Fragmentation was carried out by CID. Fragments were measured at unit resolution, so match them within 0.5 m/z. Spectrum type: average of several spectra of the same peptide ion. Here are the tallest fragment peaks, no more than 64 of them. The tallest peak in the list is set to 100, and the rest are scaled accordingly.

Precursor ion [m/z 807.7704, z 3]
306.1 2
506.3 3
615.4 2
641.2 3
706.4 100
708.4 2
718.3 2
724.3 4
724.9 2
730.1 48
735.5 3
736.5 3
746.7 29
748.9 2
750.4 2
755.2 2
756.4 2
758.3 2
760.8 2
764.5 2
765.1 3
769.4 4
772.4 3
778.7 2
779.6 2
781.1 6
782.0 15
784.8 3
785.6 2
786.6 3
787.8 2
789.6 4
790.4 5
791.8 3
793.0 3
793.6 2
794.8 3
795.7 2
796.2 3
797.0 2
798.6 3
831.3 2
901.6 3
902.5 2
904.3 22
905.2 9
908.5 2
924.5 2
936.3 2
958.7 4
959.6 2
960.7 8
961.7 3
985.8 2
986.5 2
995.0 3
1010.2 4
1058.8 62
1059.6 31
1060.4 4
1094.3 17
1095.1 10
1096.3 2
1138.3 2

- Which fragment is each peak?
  {"306.1": "b3", "506.3": "y4", "706.4": "y18^3+", "730.1": "y19^3+ or y12^2+", "769.4": "b14^2+", "904.3": "y15^2+", "958.7": "b17^2+", "960.7": "y16^2+", "1010.2": "y17^2+", "1058.8": "y18^2+", "1094.3": "y19^2+", "1138.3": "b20^2+"}

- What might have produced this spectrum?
  1. SFAPVLPHLAEEVFQHIPYVK (99%)

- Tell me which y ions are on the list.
  y4, y15, y16, y17, y18 and y19.

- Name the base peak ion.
  m/z 706.4 is due to y18^3+, that is, the last 18 residues (PVLPHLAEEVFQHIPYVK), charge 3+.

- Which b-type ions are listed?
  b3, b14, b17 and b20.

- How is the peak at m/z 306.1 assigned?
  The peak at m/z 306.1 belongs to b3, i.e. the first 3 residues (SFA), charge 1+.